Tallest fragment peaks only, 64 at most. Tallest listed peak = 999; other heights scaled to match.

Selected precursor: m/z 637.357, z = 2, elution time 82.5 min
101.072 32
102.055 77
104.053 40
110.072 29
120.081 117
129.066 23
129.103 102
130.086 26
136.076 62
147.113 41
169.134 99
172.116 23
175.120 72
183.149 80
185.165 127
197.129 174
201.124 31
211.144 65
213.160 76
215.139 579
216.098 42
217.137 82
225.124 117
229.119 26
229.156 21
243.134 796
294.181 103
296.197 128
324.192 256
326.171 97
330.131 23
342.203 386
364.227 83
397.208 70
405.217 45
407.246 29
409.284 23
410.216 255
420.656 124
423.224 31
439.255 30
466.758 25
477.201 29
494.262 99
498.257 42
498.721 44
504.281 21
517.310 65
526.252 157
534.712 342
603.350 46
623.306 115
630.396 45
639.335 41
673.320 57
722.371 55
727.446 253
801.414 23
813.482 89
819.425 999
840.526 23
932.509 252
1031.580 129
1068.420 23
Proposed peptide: ELVLPVEAEFK
Confidence in the match: very high, 99%
Competing matches: none
Modifications: none | Elemental formula: C60H96N12O18 | Matched intensity: 76% | Bond coverage: 9 of 10 | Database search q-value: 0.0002 | Stretches of unproven order: E1-L2
Matched peaks:
* 819.43 = y7
* 243.13 = b2
* 215.14 = a2
* 342.20 = b3
* 324.19 = b3-H2O
* 410.22 = y7++
* 932.51 = y8
* 197.13 = internal-PV
* 526.25 = internal-PVEAE
* 1031.58 = y9
* 185.17 = internal-LV-CO
* 225.12 = b2-H2O
* 120.08 = F immonium
* 623.31 = y5
* 294.18 = y2
* 129.10 = y1-H2O
* 169.13 = internal-PV-CO
* 494.26 = y4
* 326.17 = internal-PVE
* 183.15 = internal-LP-CO
* 102.06 = a1
* 213.16 = internal-LV
* 397.21 = internal-PVEA
* 211.14 = internal-LP
* 673.32 = internal-PVEAEF
* 722.37 = y6
* 405.22 = y3-H2O
* 147.11 = y1
* 423.22 = y3
* 201.12 = internal-VE-CO
* 439.26 = internal-LPVE
* 477.20 = internal-EAEF
* 229.12 = internal-VE
* 130.09 = y1-NH3
* 466.76 = y8++
* 330.13 = internal-EAE
* 801.41 = y7-H2O
* 409.28 = internal-VLPV

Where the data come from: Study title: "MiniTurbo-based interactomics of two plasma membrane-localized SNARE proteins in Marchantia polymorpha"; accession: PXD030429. Species sampled: Marchantia polymorpha. The protein sample was treated with trypsin for digestion. Spectra were recorded on Q Exactive using HCD fragmentation.